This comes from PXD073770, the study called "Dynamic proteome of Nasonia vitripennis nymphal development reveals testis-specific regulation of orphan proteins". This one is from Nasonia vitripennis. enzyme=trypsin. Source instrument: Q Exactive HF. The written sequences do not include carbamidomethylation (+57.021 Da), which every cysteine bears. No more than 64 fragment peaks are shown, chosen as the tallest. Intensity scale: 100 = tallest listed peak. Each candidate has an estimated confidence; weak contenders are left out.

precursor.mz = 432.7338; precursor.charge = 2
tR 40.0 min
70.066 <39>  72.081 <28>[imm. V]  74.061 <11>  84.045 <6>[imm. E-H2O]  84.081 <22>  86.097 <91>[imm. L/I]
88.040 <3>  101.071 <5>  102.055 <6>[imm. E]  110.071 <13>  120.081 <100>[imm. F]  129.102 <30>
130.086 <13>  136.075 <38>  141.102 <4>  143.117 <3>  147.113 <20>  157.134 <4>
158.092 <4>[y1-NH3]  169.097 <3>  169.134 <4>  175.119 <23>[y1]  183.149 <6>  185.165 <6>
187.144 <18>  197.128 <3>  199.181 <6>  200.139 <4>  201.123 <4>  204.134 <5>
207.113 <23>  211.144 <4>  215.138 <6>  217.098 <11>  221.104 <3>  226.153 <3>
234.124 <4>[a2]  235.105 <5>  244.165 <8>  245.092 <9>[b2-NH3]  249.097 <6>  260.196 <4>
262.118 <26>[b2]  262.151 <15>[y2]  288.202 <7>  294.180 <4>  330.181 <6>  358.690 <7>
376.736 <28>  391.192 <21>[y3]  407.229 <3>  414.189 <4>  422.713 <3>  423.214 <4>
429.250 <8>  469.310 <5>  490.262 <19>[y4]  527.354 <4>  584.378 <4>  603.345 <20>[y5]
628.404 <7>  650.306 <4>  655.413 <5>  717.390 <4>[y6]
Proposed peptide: FNLVESR
Probability correct: 0.99
Calculated monoisotopic mass: 863.4501 Da
Bond coverage: 6 of 6
Protein match: BPL/LPL catalytic domain-containing protein (A0A7M7G5Q3)
Location: 226-232
Neutral mass: 863.453 Da